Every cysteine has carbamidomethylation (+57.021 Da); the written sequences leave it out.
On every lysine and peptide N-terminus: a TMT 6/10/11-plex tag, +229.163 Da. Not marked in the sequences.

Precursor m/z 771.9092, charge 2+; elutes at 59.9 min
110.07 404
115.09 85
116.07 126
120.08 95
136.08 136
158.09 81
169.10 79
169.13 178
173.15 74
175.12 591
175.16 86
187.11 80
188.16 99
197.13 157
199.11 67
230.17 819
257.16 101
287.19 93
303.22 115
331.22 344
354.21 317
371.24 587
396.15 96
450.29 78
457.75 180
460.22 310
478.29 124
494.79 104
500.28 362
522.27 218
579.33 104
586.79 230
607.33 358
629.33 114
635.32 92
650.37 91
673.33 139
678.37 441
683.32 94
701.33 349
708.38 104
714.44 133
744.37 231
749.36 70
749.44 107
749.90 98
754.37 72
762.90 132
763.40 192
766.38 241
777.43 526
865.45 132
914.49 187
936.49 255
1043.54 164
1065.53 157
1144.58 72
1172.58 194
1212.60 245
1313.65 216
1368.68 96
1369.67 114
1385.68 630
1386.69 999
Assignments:
175.12  y1 +R
371.24  y3 +PV
500.28  y4 +E
629.33  y5 +E
766.38  y6 +H
865.45  y7 +V
936.49  y8 +A
1065.53  y9 +E
1212.60  y10 +F
331.22  b1 +T
478.29  b2 +F
607.33  b3 +E
678.37  b4 +A
777.43  b5 +V
914.49  b6 +H
457.75  b6++
1043.54  b7 +E
522.27  b7++
1172.58  b8 +E
586.79  b8++
635.32  b9++ +P
158.09  y1-NH3
257.16  y2-NH3
354.21  y3-NH3
749.36  y6-NH3
303.22  a1
450.29  a2
579.33  a3
650.37  a4
749.44  a5
1144.58  a8
762.90  precursor-H2O++
763.40  precursor-NH3++
169.13  int(PV-CO)
197.13  int(PV)
396.15  int(HEE)
110.07  imm H
120.08  imm F
230.17  cleaved tag
Leading candidate: TFEAVHEEPVR
Posterior probability: 0.99
Mods: only the fixed ones
Calculated monoisotopic mass: 1541.8041 Da
Mass error: -0.2 ppm
Share of listed intensity explained: 66%
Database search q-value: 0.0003
Species: Synechococcus elongatus
Neutral mass: 1541.804 Da
Residues the ladder does not order: none

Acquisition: The biological material was derived from Synechococcus elongatus PCC 7942 = FACHB-805. Experimental condition: strain: PCC 7942; time: dawn; extract: insoluble pellet fraction. For digestion, trypsin was used. Precursors were fragmented using HCD; instrument: Orbitrap Fusion Lumos.